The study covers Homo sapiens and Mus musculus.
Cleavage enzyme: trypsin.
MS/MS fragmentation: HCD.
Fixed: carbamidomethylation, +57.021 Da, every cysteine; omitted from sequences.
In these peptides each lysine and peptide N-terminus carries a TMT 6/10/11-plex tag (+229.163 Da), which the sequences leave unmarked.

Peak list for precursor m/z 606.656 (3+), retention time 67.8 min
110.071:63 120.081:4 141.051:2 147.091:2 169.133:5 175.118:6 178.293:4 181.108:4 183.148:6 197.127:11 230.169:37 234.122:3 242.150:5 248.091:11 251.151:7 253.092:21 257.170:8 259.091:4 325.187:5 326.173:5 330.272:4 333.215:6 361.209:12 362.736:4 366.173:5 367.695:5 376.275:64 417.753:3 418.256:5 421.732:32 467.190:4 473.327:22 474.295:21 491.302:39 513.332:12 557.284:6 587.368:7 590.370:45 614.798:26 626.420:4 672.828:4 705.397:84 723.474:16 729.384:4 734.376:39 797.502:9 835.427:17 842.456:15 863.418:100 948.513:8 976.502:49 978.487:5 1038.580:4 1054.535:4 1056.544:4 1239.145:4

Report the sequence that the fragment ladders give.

A neutral mass of 1816.946 Da follows from the precursor at m/z 606.656 with charge 3+.

y series, C-terminal end first, starting from the mass of water plus a proton (19.018):
y1 376.275: +357.257 = K(+229.16)
y2 491.302: +115.027 = D
y3 590.370: +99.068 = V
y4 705.397: +115.027 = D
y5 842.456: +137.059 = H
From the end of the y ladder to the whole peptide (MH+): 975.50 = a gap that this step does not resolve

We read the b series from the N-terminus, starting from a proton (1.007):
b1 361.209: +360.202 = M with the terminal +229.16
b2 474.295: +113.086 = L/I
b4 734.376: +260.081 = maybe E + M; order not shown
b5 863.418: +129.042 = E
b6 976.502: +113.084 = L/I

These steps get as far as ML[260.081]ELHDVDK, leaving the gaps open. L = Leu or Ile.

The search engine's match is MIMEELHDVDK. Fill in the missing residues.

Gap 260.081 -> ME (260.083)
Calculated mass 1816.947 Da; observed 1816.946 Da.

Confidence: 0.99
Fragment assignments:
- b(5), 863.418
- y(4), 705.397
- y(1), 376.275
- H immonium, 110.071
- b(6), 976.502
- y(3), 590.370
- b(4), 734.376
- y(2), 491.302
- cleaved tag, 230.169
- y(5)²⁺, 421.732
- b(8)²⁺, 614.798
- internal HD, 253.092
- b(2), 474.295
- a(5), 835.427
- y(5), 842.456
- b(1), 361.209
- a(6), 948.513
- internal LH, 251.151
- b(7)²⁺, 557.284
- a(1), 333.215
- internal HDVD, 467.190
- y(10)²⁺, 729.384
- internal EE, 259.091